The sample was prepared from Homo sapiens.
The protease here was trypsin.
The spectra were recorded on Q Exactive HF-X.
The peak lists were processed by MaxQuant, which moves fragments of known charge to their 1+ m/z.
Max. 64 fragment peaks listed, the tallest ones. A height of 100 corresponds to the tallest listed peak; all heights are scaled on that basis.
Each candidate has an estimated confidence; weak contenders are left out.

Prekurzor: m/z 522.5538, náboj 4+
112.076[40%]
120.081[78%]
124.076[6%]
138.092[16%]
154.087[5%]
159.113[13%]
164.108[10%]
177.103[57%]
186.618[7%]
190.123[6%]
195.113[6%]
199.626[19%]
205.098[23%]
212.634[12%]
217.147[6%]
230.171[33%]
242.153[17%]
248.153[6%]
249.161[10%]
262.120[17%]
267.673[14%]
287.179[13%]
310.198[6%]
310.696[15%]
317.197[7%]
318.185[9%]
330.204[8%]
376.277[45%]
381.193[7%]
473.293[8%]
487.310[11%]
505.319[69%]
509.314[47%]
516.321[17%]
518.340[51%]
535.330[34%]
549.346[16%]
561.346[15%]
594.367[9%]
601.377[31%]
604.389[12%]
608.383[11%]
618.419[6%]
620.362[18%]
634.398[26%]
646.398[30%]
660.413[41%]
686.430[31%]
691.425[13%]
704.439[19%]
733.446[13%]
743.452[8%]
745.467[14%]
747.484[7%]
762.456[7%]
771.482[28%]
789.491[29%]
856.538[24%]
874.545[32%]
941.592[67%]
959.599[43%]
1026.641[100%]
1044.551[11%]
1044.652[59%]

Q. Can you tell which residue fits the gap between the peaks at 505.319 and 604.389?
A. The gap comes to 99.070. The residue that fits is valine (V), residue mass 99.068.

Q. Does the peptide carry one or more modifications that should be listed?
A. Yes (a TMT 6/10/11-plex tag on K8 and a TMT 6/10/11-plex tag on K15).

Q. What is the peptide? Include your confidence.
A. GFGFILFK(+229.16)DAASVEK(+229.16) [confident, 99%]

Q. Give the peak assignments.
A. 120.081 -> F immonium | 177.103 -> a2 | 205.098 -> b2 | 230.171 -> whole tag | 262.120 -> b3 | 318.185 -> GFI internal | 376.277 -> y1 | 487.310 -> y2-H2O | 505.319 -> y2 | 561.346 -> b8-H2O^2 | 604.389 -> y3 | 618.419 -> LFK(+229.16) internal | 620.362 -> FK(+229.16)D internal | 691.425 -> y4 | 733.446 -> LFK(+229.16)D internal | 762.456 -> y5

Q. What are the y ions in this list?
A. y1, y2, y3, y4 and y5.

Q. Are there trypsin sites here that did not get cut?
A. The missed-cleavage count is 1, with no cut after K8.

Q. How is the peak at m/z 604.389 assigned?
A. mz=604.389; ion=y3; description=the last 3 residues (VEK), charge 1+

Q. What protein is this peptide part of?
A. Heterogeneous nuclear ribonucleoprotein A/B (HNRNPAB, Q99729), residues 111 to 125.